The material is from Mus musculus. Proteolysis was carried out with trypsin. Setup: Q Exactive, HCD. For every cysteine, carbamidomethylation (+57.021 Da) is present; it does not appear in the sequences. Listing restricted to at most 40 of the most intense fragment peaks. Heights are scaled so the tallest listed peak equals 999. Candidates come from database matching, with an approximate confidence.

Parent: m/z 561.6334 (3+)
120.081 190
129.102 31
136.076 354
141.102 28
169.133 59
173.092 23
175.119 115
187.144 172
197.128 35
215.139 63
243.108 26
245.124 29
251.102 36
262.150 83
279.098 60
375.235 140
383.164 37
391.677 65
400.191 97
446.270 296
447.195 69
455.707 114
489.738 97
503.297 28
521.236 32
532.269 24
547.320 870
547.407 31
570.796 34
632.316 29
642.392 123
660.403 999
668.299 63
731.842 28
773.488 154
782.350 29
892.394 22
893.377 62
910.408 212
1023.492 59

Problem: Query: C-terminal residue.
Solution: Arginine [R].

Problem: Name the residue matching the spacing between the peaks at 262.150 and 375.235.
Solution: Peak-to-peak difference 113.085; matches leucine or isoleucine (L/I), residue mass 113.084.

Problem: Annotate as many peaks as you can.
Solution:
| m/z | ion |
|---|---|
| 175.119 | y1 |
| 262.150 | y2 |
| 375.235 | y3 |
| 446.270 | y4 |
| 547.320 | y5 |
| 660.403 | y6 |
| 773.488 | y7 |
| 279.098 | b2 |
| 521.236 | b3 |
| 668.299 | b4 |
| 782.350 | b5 |
| 391.677 | b5^2 |
| 910.408 | b6 |
| 455.707 | b6^2 |
| 1023.492 | b7 |
| 245.124 | y2-NH3 |
| 642.392 | y6-H2O |
| 383.164 | b5-NH3^2 |
| 892.394 | b6-H2O |
| 893.377 | b6-NH3 |
| 447.195 | b6-NH3^2 |
| 251.102 | a2 |
| 173.092 | int TA |
| 187.144 | int LT-CO |
| 197.128 | int LT-H2O |
| 215.139 | int LT |
| 243.108 | int NQ |
| 632.316 | int K(gg)FNQ |
| 120.081 | F immonium |
| 136.076 | Y immonium |

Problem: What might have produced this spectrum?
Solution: YDK(gg)FNQILTALSR
How sure: very high, 99%

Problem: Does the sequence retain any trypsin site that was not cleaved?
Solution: The peptide contains none.

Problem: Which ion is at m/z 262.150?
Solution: m/z 262.150 is due to y2, that is, the last 2 residues (SR), charge 1+.